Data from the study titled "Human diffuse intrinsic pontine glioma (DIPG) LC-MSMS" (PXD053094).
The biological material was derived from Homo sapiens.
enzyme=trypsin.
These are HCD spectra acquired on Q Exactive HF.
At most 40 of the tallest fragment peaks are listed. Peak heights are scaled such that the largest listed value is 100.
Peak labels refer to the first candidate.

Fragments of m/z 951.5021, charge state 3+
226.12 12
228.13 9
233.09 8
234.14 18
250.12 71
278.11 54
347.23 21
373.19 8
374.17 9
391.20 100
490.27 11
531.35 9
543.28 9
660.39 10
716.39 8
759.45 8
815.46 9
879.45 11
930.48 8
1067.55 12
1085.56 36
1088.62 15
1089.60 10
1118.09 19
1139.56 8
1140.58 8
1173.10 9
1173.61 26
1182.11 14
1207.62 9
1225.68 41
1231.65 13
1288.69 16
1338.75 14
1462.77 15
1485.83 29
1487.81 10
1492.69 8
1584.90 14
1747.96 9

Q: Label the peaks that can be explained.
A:
- internal VQ, 228.13
- y2, 234.14
- a2, 250.12
- b2, 278.11
- y3, 347.23
- b3-H2O, 373.19
- b3-NH3, 374.17
- b3, 391.20
- b4, 490.27
- y5, 531.35
- y6, 660.39
- y7, 759.45
- y18++, 1067.55
- y10, 1088.62
- y19++, 1118.09
- y20-H2O++, 1173.10
- y20-NH3++, 1173.61
- y20++, 1182.11
- y11, 1225.68
- y21++, 1231.65
- y12, 1338.75
- y13, 1485.83
- y14, 1584.90
- y15, 1747.96

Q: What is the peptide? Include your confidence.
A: NYLVQTEEQYVFIHDTLVEAILSK, probability 99%

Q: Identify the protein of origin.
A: Receptor-type tyrosine-protein phosphatase zeta (PTPRZ1, P23471), residues 1973 to 1996.

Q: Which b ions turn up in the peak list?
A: b2, b3 and b4.

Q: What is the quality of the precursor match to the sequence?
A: Expected m/z 951.4954; deviation +7.0 ppm.